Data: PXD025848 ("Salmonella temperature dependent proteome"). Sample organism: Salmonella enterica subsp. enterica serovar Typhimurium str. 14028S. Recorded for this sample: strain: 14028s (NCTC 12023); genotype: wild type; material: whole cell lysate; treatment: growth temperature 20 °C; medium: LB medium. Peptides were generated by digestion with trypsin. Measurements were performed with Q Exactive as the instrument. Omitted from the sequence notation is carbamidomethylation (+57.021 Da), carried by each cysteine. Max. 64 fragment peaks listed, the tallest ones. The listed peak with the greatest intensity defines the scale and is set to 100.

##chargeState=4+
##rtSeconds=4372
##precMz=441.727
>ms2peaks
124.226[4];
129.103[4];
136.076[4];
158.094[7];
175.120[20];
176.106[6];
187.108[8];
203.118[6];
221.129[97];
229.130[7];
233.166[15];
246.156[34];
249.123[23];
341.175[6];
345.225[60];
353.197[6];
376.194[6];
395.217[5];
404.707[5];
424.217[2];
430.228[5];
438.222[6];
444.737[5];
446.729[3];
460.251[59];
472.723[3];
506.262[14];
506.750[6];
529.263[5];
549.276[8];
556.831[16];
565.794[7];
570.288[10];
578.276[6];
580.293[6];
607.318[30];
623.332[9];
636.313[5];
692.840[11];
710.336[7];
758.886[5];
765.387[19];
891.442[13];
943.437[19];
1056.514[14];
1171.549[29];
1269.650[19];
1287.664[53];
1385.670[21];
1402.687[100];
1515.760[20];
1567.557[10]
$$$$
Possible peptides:
  TFLDTRHQGTFDVAR 0.99
Modifications: none
Matched intensity: 73%
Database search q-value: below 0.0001
Observed mass: 1762.879 Da
Stretches of unproven order: T1-F2, R6-Q8
Peaks accounted for: y12 (1402.687) | a2 (221.129) | y3 (345.225) | y4 (460.251) | y11 (1287.664) | y2 (246.156) | y5 (607.318) | b2 (249.123) | y12-NH3 (1385.670) | y13 (1515.760) | y1 (175.120) | y7 (765.387) | y11-H2O (1269.650) | b9 (1056.514) | y12-H2O(2+) (692.840) | b10-H2O(2+) (570.288) | y2-NH3 (229.130) | y1-NH3 (158.094) | b12(2+) (710.336) | b5 (578.276) | y9-H2O(2+) (506.750) | y8-H2O(2+) (438.222) | int(TRH) (395.217)